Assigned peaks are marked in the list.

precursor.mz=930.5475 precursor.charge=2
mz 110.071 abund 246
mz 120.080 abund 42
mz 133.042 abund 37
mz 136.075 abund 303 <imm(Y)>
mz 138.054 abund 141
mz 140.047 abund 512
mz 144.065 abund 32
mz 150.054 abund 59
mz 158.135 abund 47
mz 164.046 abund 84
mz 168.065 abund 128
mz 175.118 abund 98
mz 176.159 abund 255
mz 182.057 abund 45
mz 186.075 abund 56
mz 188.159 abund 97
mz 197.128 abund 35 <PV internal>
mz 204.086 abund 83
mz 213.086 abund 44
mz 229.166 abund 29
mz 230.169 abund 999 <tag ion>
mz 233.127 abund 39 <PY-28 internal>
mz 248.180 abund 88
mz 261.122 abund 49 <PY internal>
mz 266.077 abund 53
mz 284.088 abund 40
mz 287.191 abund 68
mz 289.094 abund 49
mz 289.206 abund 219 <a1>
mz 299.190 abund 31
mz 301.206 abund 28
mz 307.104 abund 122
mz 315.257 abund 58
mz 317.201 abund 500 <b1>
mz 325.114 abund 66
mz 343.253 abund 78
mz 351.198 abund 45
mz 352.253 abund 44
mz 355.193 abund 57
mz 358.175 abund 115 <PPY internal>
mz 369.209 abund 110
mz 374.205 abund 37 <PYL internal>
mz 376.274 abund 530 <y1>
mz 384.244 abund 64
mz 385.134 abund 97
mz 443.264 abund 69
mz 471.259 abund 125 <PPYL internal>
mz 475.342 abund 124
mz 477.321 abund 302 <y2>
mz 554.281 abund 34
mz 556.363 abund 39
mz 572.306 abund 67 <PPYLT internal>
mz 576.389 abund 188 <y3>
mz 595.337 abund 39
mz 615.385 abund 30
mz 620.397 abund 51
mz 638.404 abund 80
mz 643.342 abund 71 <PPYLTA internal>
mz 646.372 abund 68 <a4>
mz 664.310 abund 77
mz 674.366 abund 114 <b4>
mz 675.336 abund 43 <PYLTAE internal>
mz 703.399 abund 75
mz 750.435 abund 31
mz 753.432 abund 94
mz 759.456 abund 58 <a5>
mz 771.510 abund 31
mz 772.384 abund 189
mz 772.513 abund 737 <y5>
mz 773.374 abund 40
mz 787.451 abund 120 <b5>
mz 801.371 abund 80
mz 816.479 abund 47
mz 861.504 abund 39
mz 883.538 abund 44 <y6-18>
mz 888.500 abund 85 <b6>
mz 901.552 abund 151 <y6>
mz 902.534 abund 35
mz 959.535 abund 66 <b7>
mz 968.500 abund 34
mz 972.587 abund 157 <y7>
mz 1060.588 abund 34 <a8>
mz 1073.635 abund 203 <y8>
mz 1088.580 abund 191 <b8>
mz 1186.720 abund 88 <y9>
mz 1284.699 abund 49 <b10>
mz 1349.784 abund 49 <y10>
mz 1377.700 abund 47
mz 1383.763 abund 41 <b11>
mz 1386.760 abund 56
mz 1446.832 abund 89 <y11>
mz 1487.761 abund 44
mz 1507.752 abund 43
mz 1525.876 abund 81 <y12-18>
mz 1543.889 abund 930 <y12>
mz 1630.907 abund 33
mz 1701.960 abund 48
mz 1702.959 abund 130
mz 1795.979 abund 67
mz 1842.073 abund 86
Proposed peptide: (tmt)-SPPYLTAEPVVTK(tmt), probability 99%
Modifications: a TMT 6/10/11-plex tag on the N-terminus and a TMT 6/10/11-plex tag on K13
Monoisotopic mass: 1859.0810 Da
Precursor mass error: -0.3 ppm
Intensity explained: 59%
Backbone bonds with an ion: 11 of 12
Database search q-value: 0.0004
Measured neutral mass: 1859.080 Da
Residues the ladder does not order: P9-V10

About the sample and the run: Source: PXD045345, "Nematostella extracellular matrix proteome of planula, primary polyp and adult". The biological material was derived from Nematostella vectensis. Sample conditions: material: decellularized mesoglea (extracellular matrix). Protease: trypsin. Spectrometer: Q Exactive.